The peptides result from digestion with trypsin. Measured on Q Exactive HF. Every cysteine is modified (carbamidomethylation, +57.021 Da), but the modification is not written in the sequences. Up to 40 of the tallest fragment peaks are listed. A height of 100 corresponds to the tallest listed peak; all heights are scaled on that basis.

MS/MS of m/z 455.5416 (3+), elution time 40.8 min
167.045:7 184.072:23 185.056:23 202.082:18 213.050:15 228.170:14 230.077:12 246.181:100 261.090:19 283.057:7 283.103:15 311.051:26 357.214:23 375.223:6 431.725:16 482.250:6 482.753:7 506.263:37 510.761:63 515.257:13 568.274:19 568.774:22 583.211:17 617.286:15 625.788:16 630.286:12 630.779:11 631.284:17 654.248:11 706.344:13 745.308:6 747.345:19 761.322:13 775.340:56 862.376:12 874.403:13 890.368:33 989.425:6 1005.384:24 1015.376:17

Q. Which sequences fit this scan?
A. NDDGTRAEMEVK
Probability: 99%
Other contenders: nothing close

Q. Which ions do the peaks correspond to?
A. y2 (246.181) | y9^2+ (510.761) | y4 (506.263) | y3-H2O (357.214) | y10^2+ M+1 (568.774) | y10^2+ (568.274) | int(EM) (261.090) | a2 (202.082) | y11^2+ (625.788) | y7^2+ (431.725) | b2-NH3 (213.050) | y2-H2O (228.170) | y6 (706.344) | b2 (230.077) | y8^2+ M+1 (482.753) | y8^2+ (482.250) | y3 (375.223)

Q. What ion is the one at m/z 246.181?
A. Peak m/z 246.181 -> y2: the last 2 residues (VK), charge 1+.

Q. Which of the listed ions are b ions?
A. b2.